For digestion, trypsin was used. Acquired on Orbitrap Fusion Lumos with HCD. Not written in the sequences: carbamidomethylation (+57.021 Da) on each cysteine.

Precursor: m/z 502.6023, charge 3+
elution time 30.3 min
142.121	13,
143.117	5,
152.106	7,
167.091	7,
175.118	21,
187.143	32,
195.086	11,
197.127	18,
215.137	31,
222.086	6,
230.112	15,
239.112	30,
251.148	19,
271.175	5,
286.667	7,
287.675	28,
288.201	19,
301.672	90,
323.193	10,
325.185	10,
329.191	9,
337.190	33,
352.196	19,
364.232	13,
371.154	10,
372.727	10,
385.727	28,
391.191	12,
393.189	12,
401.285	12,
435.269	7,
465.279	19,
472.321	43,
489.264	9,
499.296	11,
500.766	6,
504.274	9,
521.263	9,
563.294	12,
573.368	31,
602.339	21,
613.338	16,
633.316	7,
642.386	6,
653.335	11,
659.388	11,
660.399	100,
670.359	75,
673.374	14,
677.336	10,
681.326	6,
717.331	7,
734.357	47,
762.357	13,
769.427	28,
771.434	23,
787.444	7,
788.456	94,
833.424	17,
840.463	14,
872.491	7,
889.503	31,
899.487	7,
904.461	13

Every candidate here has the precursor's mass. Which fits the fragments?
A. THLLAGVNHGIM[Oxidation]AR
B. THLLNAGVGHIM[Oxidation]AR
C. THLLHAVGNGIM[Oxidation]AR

(C)

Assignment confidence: 99%
Matched peaks: 175.12 [y1]; 393.19 [y3]; 563.29 [y5]; 677.34 [y6]; 734.36 [y7]; 833.42 [y8]; 904.46 [y9]; 521.26 [y10++]; 239.11 [b2]; 352.20 [b3]; 465.28 [b4]; 602.34 [b5]; 301.67 [b5++]; 673.37 [b6]; 337.19 [b6++]; 500.77 [b10++]; 329.19 [y3-CH4SO]; 499.30 [y5-CH4SO]; 613.34 [y6-CH4SO]; 670.36 [y7-CH4SO]; 717.33 [y7-NH3]; 769.43 [y8-CH4SO]; 840.46 [y9-CH4SO]; 489.26 [y10-CH4SO++]; 364.23 [internal-HLL]; 435.27 [internal-LLHA]